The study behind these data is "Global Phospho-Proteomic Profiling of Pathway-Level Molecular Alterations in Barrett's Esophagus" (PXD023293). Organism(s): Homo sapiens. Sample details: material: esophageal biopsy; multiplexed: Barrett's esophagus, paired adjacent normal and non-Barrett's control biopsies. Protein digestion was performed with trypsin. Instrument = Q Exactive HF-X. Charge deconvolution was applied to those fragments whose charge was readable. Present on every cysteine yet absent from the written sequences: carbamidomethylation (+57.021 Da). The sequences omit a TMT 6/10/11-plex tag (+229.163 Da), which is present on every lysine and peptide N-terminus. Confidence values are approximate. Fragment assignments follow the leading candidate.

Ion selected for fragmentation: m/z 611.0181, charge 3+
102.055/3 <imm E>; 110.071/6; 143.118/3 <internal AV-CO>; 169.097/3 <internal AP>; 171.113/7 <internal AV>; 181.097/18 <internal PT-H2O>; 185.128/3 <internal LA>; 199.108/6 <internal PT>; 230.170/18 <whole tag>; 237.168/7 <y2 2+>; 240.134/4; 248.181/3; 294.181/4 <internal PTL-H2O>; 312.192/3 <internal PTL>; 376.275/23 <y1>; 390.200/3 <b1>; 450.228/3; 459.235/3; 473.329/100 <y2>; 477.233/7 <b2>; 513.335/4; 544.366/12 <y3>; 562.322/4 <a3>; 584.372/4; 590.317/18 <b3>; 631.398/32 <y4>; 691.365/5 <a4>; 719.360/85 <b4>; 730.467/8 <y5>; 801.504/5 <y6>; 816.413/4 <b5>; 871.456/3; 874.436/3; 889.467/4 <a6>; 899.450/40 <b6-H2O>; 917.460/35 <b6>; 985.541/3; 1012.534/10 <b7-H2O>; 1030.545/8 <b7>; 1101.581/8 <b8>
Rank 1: CSLEPTLAVSAPK (confident, 99%)
Elemental formula: C75[13C]8H141N17[15N]2O24S
Calculated monoisotopic mass: 1830.0327 Da
Precursor error: -0.1 ppm
Explained intensity: 93%
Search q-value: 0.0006
Species: Homo sapiens
Order not shown by the fragments: none